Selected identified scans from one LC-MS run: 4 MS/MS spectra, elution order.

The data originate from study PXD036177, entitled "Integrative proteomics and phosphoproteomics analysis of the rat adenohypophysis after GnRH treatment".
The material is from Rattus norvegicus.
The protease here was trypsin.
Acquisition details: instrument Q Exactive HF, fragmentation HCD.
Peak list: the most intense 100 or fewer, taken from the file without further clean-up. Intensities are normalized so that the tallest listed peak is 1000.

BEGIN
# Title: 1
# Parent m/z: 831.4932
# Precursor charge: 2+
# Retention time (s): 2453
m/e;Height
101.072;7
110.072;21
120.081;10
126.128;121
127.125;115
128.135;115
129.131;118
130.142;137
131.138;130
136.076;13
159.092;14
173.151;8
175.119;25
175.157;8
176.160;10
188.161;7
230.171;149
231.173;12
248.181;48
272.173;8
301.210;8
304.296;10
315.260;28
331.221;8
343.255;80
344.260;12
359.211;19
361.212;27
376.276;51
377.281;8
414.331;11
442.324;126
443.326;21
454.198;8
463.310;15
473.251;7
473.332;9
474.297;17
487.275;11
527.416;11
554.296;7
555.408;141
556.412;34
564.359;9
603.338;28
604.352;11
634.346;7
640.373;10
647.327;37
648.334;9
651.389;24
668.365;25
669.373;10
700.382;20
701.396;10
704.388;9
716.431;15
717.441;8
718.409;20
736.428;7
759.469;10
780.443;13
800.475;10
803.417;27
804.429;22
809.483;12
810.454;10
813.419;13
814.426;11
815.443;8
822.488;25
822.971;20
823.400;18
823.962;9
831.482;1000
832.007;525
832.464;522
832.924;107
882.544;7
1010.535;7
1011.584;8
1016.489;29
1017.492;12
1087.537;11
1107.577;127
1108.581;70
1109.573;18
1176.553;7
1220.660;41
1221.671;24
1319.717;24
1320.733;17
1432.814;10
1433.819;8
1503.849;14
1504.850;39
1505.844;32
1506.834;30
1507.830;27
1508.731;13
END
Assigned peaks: y1+ +K(+229.16) = 376.28; y2+ +S = 463.31; y3+ +T = 564.36; y4+ +S = 651.39; y5+ +E = 780.44; y7+ +TE = 1010.54; y8+ +P = 1107.58; y8++ = 554.30; y9+ +L = 1220.66; y10+ +V = 1319.72; b1+ +(+229.16)-L = 343.26; b2+ +V = 442.32; b3+ +L = 555.41; b6+ +PTE = 882.54; b7+ +E = 1011.58; a1+ = 315.26; a2+ = 414.33; a3+ = 527.42; prec-H2O++ = 822.49; prec-NH3++ = 822.97; tag ion = 230.17; reporter = 126.13; reporter = 127.13; reporter = 128.14; reporter = 129.13; reporter = 130.14; reporter = 131.14; tag ion 13C = 231.17; b1+ 13C = 344.26; y1+ 13C = 377.28; b2+ 13C = 443.33; b3+ 13C = 556.41; y8+ 13C = 1108.58; y9+ 13C = 1221.67
Ranked matches:
  (+229.16)-LVLPTEESTSK(+229.16) (secure, 99%)
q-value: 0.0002

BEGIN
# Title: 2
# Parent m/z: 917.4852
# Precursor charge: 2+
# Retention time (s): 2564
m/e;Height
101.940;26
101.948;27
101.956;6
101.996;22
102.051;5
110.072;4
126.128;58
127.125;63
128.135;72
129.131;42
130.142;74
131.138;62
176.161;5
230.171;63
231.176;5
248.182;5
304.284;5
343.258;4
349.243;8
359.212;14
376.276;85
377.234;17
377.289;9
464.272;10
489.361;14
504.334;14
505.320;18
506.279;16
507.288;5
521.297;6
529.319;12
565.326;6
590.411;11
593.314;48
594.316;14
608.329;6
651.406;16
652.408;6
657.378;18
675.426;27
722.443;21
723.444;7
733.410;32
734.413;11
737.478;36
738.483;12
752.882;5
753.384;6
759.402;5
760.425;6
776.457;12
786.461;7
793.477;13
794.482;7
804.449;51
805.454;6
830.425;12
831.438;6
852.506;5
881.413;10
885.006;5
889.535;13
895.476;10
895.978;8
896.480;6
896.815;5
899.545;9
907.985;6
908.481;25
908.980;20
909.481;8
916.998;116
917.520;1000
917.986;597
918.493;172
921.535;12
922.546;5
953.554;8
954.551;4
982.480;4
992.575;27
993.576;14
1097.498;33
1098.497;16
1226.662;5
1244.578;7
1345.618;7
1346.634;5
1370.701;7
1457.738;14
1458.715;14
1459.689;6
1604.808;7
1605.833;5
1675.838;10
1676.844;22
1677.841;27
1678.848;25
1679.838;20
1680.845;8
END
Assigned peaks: y1+ +K(+229.16) = 376.28; y2+ +L = 489.36; y3+ +T = 590.41; y4+ +F = 737.48; y5+ +D = 852.51; y6+ +T = 953.55; y9+ +GSE = 1226.66; y11+ +GS = 1370.70; y12+ +S = 1457.74; b1+ +(+229.16)-F = 377.23; b2+ +S = 464.27; b3+ +G = 521.30; b4+ +S = 608.33; b7+ +GSE = 881.41; b8+ +T = 982.48; b9+ +D = 1097.50; b10+ +F = 1244.58; b11+ +T = 1345.62; b12+ +L = 1458.72; a1+ = 349.24; prec-H2O++ = 908.48; tag ion = 230.17; reporter = 126.13; reporter = 127.13; reporter = 128.14; reporter = 129.13; reporter = 130.14; reporter = 131.14; tag ion 13C = 231.18; y4+ 13C = 738.48; prec-H2O++ 13C = 908.98; prec-H2O++ 13C2 = 909.48; y6+ 13C = 954.55; b9+ 13C = 1098.50
Ranked matches:
  (+229.16)-FSGSGSETDFTLK(+229.16) (secure, 99%)
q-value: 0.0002

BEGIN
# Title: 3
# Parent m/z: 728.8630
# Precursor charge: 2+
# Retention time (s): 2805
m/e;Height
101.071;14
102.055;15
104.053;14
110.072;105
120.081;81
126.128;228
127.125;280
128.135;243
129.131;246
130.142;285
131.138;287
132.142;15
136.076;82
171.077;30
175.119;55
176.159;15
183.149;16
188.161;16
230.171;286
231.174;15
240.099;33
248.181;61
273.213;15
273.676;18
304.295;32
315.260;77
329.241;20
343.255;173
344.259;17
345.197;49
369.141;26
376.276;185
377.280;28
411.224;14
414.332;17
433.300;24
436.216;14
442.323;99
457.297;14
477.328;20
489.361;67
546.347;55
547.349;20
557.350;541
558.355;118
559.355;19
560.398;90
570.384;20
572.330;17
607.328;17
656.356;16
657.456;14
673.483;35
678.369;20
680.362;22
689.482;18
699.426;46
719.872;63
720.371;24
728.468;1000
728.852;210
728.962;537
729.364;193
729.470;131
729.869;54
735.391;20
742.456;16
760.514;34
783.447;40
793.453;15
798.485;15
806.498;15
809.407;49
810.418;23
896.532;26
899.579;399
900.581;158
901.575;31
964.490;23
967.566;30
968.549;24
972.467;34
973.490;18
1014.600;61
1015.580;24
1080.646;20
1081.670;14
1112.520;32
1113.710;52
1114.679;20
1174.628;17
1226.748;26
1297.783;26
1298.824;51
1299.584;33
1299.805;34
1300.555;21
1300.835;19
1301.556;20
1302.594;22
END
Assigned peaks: y1+ +R = 175.12; y8+ = 1112.52; b1+ +(+229.16)-D = 345.20; b4+ +LGY = 678.37; b5+ +M = 809.41; b6+ +Y = 972.47; imm. M = 104.05; imm. F = 120.08; imm. Y = 136.08; tag ion = 230.17; reporter = 126.13; reporter = 127.13; reporter = 128.14; reporter = 129.13; reporter = 130.14; reporter = 131.14; reporter 13C = 132.14; tag ion 13C = 231.17
Ranked matches:
  (+229.16)-DLGYMYFYR (probable, 90%)
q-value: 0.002
Species: Rattus norvegicus
Likely interfering peptide: (+229.16)-IVDPEIALK(+229.16) [z=2] - y1+ = 376.28; b2+ = 442.32; y2+ = 489.36; b3+ = 557.35; y3+ = 560.40; y4+ = 673.48; b5+ = 783.45; b6+ = 896.53; y6+ = 899.58; b7+ = 967.57; y7+ = 1014.60; b8+ = 1080.65

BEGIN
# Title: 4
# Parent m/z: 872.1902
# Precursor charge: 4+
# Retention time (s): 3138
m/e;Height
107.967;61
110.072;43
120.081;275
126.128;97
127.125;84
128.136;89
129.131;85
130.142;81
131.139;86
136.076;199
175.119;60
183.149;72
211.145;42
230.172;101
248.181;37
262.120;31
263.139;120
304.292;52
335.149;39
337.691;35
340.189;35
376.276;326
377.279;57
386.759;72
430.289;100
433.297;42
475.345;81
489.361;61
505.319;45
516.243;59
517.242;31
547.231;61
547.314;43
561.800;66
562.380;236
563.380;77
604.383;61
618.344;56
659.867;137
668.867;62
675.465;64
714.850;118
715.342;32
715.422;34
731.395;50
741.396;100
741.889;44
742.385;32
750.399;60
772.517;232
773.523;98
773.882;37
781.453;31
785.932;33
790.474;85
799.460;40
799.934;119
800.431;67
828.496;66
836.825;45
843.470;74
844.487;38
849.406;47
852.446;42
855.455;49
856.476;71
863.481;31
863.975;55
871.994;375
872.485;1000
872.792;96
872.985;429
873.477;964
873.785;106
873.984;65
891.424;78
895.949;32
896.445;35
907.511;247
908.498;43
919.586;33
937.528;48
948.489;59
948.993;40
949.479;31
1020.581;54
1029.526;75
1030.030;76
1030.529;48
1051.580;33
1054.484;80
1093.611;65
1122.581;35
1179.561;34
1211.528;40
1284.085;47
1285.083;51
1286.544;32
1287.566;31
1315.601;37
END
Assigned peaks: y1+ +K(+229.16) = 376.28; y2+ +V = 475.35; y3+ +S = 562.38; y4+ +I = 675.47; y5+ +P = 772.52; y5++ = 386.76; y6+ +F = 919.59; y16++ = 1029.53; b2+ +(+229.16)-SL = 430.29; b5+ +PM(+15.99)G = 731.40; b6+ +C(+57.02) = 891.42; b7+ +Y = 1054.48; b9+ +FN = 1315.60; b20++ = 1284.09; internal GFG = 262.12; imm. H = 110.07; imm. F = 120.08; imm. Y = 136.08; tag ion = 230.17; reporter = 126.13; reporter = 127.13; reporter = 128.14; reporter = 129.13; reporter = 130.14; reporter = 131.14; y1+ 13C = 377.28; y3+ 13C = 563.38; y5+ 13C = 773.52; y16++ 13C = 1030.03; y16++ 13C2 = 1030.53
Ranked matches:
  (+229.16)-SLPM(+15.99)GC(+57.02)YFNIYGFGATHEEFFPISVK(+229.16) (secure, 99%)
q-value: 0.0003
Species: Rattus norvegicus